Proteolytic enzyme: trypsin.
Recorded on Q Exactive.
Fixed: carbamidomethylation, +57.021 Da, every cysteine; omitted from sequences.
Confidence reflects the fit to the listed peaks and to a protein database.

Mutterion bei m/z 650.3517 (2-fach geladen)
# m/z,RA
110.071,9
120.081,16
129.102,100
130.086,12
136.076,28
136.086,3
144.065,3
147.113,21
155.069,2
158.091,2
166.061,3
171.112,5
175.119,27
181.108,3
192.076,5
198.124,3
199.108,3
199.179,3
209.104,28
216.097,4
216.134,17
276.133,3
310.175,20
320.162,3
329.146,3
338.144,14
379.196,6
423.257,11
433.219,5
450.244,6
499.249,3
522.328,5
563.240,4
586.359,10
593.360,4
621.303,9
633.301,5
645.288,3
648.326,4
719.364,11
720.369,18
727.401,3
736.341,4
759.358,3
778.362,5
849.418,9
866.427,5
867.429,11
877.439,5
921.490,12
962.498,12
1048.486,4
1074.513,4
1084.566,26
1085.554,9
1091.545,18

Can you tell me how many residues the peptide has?
11 residues in total.

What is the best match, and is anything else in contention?
SKYNDVAVIYK (very strong)

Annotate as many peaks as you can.
129.10 [y1-H2O], 130.09 [y1-NH3], 136.08 [imm. Y], 147.11 [y1], 198.12 [b2-H2O], 199.11 [b2-NH3], 216.13 [b2], 310.18 [y2], 329.15 [int. NDV], 379.20 [b3], 423.26 [y3], 522.33 [y4], 593.36 [y5], 778.36 [b7], 877.44 [b8], 921.49 [y8], 1084.57 [y9]

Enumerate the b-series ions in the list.
b2, b3, b7 and b8.

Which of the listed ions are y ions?
y1, y2, y3, y4, y5, y8 and y9.

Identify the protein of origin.
Protein disulfide-isomerase (A0A3Q7HIP9), residues 1114 to 1124.